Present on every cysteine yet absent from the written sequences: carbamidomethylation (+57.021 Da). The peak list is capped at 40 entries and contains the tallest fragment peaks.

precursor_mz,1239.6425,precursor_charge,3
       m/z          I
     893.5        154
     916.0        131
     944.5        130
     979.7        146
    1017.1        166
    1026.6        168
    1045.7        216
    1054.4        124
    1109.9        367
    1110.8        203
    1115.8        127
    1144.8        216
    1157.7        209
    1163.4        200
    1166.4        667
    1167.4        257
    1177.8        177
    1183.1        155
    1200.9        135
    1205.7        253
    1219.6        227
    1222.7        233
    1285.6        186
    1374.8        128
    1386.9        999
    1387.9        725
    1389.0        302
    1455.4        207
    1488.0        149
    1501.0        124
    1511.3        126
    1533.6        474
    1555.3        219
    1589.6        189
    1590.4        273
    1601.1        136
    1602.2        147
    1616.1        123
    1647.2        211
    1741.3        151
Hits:
1. LGANAILGVSM[Oxidation]ACARAAADFLQIPLYQYLGGFNSK, about even
Neutral mass: 3715.906 Da
Interpreted peaks: 944.5 y16++, 1045.7 b21++, 1109.9 b22++, 1166.4 b23++, 1183.1 y33+++, 1205.7 b24-H2O++, 1386.9 y12, 1387.9 y12 iso1, 1555.3 b29++, 1589.6 y29++

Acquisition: The sample originates from Bacillus subtilis subsp. subtilis str. 168. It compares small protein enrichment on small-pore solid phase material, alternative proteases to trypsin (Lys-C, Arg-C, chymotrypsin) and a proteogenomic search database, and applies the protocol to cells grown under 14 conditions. Sample details: strain: 168 trp+; material: cells (intracellular proteins); extract: Lys-C digest; method: LTQ Orbitrap Elite, CID. Enzyme used for proteolysis: trypsin. Fragmentation was done with CID. Fragments were measured at unit resolution, so match them within 0.5 m/z.